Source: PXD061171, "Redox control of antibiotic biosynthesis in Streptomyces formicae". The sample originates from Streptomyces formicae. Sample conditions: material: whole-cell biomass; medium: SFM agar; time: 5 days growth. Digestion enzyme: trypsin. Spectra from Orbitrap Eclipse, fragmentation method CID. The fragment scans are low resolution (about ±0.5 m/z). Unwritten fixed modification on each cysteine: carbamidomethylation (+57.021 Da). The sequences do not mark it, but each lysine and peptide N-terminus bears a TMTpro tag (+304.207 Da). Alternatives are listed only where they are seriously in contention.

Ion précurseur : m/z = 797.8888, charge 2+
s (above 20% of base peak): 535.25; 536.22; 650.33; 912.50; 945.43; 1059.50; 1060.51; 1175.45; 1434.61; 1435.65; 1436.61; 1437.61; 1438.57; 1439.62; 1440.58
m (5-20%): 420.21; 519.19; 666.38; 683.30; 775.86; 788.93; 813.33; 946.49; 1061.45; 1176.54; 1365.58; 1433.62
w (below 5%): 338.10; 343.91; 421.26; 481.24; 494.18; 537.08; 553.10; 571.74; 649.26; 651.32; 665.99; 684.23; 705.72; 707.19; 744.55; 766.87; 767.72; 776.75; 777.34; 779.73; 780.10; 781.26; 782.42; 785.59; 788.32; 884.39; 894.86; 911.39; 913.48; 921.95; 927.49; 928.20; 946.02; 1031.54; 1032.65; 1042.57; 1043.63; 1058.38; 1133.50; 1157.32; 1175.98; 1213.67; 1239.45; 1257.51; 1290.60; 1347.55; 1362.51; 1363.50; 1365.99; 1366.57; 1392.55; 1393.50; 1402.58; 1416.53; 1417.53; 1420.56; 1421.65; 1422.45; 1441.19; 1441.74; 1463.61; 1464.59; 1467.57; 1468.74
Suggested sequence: DDDYVFPTYR (99%)
Chemical formula: C67[13C]7H104N14[15N]2O23
Monoisotopic mass: 1593.7636 Da
Matched intensity: 58%
Residues whose order the peaks leave open: P7-T8
Peak identities:
- 420.21: b1+
- 519.19: y4-NH3+
- 535.25: b2+
- 536.22: y4+
- 537.08: y4+ M+1
- 650.33: b3+
- 651.32: b3+ M+1
- 666.38: y5-NH3+
- 683.30: y5+
- 684.23: y5+ M+1
- 782.42: y6+
- 788.93: parent-H2O++
- 813.33: b4+
- 884.39: a5+
- 912.50: b5+
- 913.48: b5+ M+1
- 927.49: y7-H2O+
- 945.43: y7+
- 1031.54: a6+
- 1059.50: b6+
- 1060.51: y8+
- 1061.45: y8+ M+1
- 1175.45: y9+
- 1257.51: b8+
- 1402.58: b9-H2O+
- 1420.56: b9+
- 1421.65: b9+ M+1